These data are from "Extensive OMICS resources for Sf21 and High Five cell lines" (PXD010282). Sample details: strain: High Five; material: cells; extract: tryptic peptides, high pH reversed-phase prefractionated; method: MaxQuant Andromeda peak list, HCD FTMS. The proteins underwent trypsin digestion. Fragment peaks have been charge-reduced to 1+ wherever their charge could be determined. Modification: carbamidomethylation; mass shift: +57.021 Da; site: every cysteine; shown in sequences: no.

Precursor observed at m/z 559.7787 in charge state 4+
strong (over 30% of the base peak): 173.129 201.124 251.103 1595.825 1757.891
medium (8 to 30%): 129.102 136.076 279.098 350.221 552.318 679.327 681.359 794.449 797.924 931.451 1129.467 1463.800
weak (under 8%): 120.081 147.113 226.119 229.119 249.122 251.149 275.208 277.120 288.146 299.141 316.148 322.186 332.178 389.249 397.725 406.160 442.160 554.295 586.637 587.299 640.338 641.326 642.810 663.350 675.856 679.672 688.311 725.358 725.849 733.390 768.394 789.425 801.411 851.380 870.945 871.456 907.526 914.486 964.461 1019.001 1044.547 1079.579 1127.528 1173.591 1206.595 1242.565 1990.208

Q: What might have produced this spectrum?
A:
1. SLDYYMLRN[Deamidated]GDLLEYNKK, 0.98

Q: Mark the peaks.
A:
1757.891	y14
173.129	a2
251.103	internal-DY-CO
201.124	b2
681.359	y5
136.076	Imm-Y
797.924	y13²⁺
552.318	y4
1463.800	y12
794.449	y6
279.098	internal-DY
679.327	y16³⁺
129.102	y1-H2O
229.119	internal-LD
1079.579	y9
663.350	y5-H2O
147.113	y1
907.526	y7
316.148	b3
586.637	y14³⁺
332.178	y5-H2O²⁺
389.249	y3
442.160	internal-DYY
675.856	y11²⁺
275.208	y2
397.725	y6²⁺
870.945	y14-NH3²⁺